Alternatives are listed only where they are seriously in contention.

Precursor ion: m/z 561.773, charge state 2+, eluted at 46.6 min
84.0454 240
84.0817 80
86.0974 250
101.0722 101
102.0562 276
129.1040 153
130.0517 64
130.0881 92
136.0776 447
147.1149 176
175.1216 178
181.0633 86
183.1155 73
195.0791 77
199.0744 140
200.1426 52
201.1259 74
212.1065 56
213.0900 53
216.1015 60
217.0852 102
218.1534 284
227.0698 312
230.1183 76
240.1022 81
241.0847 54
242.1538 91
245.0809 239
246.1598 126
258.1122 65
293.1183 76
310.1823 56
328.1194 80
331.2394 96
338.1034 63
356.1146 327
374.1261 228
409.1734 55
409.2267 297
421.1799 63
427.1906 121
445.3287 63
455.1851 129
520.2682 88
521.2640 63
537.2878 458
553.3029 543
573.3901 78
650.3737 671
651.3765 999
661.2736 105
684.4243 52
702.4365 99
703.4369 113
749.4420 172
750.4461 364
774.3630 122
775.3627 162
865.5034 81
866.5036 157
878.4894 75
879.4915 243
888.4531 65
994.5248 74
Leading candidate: EDEVLQYAR
Probability: 99%
Alternatives: none found
Matched intensity: 45%
Neutral mass: 1121.531 Da
Identified fragments:
* 84.0454 = E-18 immonium
* 86.0974 = L/I immonium
* 101.0722 = Q immonium
* 102.0562 = a1
* 136.0776 = Y immonium
* 175.1216 = y1
* 217.0852 = a2
* 227.0698 = b2-18
* 242.1538 = int(LQ)
* 245.0809 = b2
* 246.1598 = y2
* 356.1146 = b3-18
* 374.1261 = b3
* 409.2267 = y3
* 455.1851 = b4-18
* 537.2878 = y4
* 650.3737 = y5
* 749.4420 = y6
* 878.4894 = y7

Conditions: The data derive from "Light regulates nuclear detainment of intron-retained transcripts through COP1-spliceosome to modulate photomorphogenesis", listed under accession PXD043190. Taxonomy: Arabidopsis thaliana. The sample: genotype: DCS3 overexpression (HA tag); treatment: immunoprecipitation bait DCS3 (HA tag). Proteins were cut into peptides with trypsin. These are HCD spectra acquired on Orbitrap Fusion.